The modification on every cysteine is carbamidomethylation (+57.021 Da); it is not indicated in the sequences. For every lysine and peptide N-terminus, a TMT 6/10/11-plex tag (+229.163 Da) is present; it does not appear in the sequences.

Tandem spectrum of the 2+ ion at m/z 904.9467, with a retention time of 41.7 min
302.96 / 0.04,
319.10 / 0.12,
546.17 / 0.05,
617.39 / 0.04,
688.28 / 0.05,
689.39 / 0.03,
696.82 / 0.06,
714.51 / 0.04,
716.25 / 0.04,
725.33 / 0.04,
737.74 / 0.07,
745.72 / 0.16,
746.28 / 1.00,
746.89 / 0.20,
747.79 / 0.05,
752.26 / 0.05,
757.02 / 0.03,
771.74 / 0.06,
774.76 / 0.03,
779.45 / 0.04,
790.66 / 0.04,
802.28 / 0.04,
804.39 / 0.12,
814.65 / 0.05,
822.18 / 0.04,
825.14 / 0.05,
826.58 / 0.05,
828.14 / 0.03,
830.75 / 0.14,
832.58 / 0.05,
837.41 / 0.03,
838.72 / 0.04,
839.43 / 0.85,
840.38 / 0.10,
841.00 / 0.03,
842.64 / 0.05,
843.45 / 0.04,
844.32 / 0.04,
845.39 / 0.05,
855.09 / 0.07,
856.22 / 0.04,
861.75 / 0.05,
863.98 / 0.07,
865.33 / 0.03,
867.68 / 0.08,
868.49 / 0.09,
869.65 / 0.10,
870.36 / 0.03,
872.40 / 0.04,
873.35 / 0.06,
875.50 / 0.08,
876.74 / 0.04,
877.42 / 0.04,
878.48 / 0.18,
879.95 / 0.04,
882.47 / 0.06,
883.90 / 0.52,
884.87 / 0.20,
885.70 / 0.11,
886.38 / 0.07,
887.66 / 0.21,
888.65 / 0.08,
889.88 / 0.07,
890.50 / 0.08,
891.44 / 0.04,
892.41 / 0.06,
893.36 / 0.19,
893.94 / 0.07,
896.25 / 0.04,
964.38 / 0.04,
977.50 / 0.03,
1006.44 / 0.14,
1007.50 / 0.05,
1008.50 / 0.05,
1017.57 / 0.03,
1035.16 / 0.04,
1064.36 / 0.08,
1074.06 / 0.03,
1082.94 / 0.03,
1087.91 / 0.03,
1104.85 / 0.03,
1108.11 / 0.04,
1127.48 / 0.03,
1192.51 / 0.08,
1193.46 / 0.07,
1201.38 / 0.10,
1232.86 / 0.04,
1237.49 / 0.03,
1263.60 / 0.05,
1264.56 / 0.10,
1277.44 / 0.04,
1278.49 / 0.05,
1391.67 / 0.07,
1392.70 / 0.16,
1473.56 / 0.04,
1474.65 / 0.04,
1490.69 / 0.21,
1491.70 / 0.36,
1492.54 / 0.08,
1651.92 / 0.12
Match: SSEGGVFNNAAQVWN
Estimated confidence: confident
Formula: C76[13C]4H118N21[15N]O26
Calculated mass: 1807.8692 Da
Source protein: Superoxide dismutase [Fe] (sodB, P0AGD5)
Protein positions: 59-73
Order not fixed by the main ion series: S1-V6, W14-N15
What each peak is:
319.10 → y2+
546.17 → y4+
617.39 → y5+
688.28 → y6+
746.28 → b6+
802.28 → y7+
875.50 → b7-H2O+
893.36 → b7+
1007.50 → b8+
1192.51 → b10+
1193.46 → b10+ iso1
1263.60 → b11+
1391.67 → b12+
1490.69 → b13+

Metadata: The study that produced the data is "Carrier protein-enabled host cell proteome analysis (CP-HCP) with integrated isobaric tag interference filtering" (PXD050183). Organism of origin: Escherichia coli. Protease for the digest: trypsin. Peptides were fragmented with CID and the spectra were recorded on Orbitrap Fusion. Fragment masses are of low resolution, good to about 0.5 m/z.